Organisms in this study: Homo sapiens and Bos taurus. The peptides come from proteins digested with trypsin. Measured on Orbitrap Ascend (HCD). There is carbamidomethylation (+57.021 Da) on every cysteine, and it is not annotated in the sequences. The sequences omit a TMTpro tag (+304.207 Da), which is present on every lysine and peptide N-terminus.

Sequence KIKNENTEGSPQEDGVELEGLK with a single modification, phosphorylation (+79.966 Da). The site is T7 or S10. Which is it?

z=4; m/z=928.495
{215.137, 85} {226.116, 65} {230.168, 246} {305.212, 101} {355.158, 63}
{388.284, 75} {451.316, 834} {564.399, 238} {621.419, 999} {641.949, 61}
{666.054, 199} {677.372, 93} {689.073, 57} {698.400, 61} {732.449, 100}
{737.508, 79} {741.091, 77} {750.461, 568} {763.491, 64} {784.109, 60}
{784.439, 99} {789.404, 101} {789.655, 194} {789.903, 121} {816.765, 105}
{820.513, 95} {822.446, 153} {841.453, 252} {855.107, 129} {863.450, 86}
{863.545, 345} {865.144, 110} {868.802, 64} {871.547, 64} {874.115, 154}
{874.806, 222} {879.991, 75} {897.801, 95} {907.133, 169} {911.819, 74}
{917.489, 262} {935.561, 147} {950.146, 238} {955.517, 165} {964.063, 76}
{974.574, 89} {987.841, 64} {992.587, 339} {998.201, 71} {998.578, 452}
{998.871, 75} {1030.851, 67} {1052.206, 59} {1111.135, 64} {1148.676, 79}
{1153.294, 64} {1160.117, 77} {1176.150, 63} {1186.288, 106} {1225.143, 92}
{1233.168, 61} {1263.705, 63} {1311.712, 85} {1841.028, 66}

Take b8^2 at 935.561 and b9^2 at 964.063: this evidence fits S10 and not T7. The modified residue is S10: KIKNENTEGS(ph)PQEDGVELEGLK.

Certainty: near certain
Ions assigned:
- y3, 621.419
- y1, 451.316
- y4, 750.461
- b10-H3PO4^2, 998.578
- y5, 863.545
- y6, 992.587
- b17^3, 950.146
- y2, 564.399
- b16^3, 907.133
- b15^3, 874.115
- b8^2, 935.561
- b14^3, 855.107
- b13^3, 816.765
- whole tag, 305.212
- y4-H2O, 732.449
- b6^2, 820.513
- y6-H2O, 974.574
- y8, 1148.676
- b1, 737.508
- b12^2, 1160.117
- b9^2, 964.063
- b19^3, 1030.851
- int. PQ, 226.116
- b5^2, 763.491
- b12-H3PO4^2, 1111.135
- b18^3, 987.841
- y9, 1263.705
- int. PQE, 355.158
- b3^2, 641.949
- b14-H3PO4^2, 1233.168